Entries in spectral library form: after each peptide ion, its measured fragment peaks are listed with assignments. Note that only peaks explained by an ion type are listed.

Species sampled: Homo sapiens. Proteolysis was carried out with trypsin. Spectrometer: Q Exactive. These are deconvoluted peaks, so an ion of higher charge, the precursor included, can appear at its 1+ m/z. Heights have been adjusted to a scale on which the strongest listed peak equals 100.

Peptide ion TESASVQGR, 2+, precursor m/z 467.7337
159.077 3 "internal SA",
175.119 2 "y1",
203.103 36 "a2",
231.098 20 "b2",
232.140 3 "y2",
300.120 6 "b3-H2O",
318.127 2 "b3",
360.200 7 "y3",
459.269 8 "y4",
546.299 25 "y5",
617.334 13 "y6",
686.352 4 "y7-H2O",
704.368 100 "y7",
833.412 2 "y8"
How sure: 0.99

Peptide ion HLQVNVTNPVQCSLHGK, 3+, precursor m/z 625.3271
147.112 5 "y1",
169.133 23 "internal PV-CO",
197.128 7 "internal PV",
216.097 7 "internal TN",
223.155 9 "a2",
251.150 18 "b2",
296.662 8 "b5^2",
341.192 23 "y3",
361.199 8 "b3-H2O",
379.206 36 "b3",
396.717 5 "b7^2",
478.276 20 "b4",
592.318 73 "b5",
644.315 24 "y6",
691.388 46 "b6",
755.348 36 "y7-NH3",
772.372 62 "y7",
774.422 61 "b7-H2O",
792.431 8 "b7",
871.439 20 "y8",
906.477 70 "b8",
968.498 100 "y9"
How sure: 0.99

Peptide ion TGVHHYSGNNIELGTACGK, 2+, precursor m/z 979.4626
204.133 1 "y2",
307.144 7 "y3",
395.204 8 "b4",
479.229 2 "y5",
504.269 2 "a5",
532.263 4 "b5",
536.248 4 "y6",
649.335 7 "y7",
695.325 2 "b6",
760.365 2 "y8-H2O",
778.380 3 "y8",
782.354 4 "b7",
850.902 2 "y16^2",
1067.463 10 "b10",
1263.598 4 "y13",
1309.592 10 "b12",
1426.653 6 "y14",
1563.728 7 "y15",
1957.917 100 "p"
How sure: 0.99

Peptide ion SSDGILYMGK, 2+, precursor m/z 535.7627
147.076 40 "a2",
147.113 8 "y1",
157.060 21 "b2-H2O",
175.071 34 "b2",
186.123 8 "y2-H2O",
204.134 52 "y2",
249.158 10 "internal LY-CO",
260.086 10 "internal SDG",
272.088 9 "b3-H2O",
277.153 9 "internal LY",
284.195 6 "internal GIL",
286.139 22 "internal DGI",
335.174 52 "y3",
347.120 21 "b4",
498.236 70 "y4",
611.321 100 "y5",
781.427 28 "y7",
896.452 74 "y8",
983.487 9 "y9"
How sure: 0.99